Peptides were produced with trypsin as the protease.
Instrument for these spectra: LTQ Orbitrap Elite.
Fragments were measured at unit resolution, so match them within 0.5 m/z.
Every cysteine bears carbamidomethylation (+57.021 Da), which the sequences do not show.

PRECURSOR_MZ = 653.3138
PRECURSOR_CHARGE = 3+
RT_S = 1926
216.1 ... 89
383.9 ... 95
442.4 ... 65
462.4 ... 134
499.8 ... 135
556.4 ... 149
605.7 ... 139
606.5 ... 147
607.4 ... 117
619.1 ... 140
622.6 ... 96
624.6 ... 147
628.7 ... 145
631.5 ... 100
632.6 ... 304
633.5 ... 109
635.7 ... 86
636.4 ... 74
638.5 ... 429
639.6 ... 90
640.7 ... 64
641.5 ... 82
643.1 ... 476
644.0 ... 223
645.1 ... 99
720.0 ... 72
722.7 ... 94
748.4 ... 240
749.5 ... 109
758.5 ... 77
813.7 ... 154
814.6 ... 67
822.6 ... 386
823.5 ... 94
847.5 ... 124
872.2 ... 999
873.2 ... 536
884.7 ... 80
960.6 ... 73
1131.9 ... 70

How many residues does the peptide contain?
17 residues in total.

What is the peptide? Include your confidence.
SKVEACAHDLVEESLDR
ID confidence: 99%

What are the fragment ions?
b2 216.1, b8 2+ 442.4, b9 2+ 499.8, b10 2+ 556.4, b11 2+ 605.7, y16 3+ 624.6, y12 2+ 722.7, y6 748.4, y6 13C 749.5, y14 2+ 822.6, y7 847.5, y15 2+ 872.2, y8 960.6

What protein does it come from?
Uncharacterized protein (Tb11.02.4810, Q384X3), residues 446 to 462.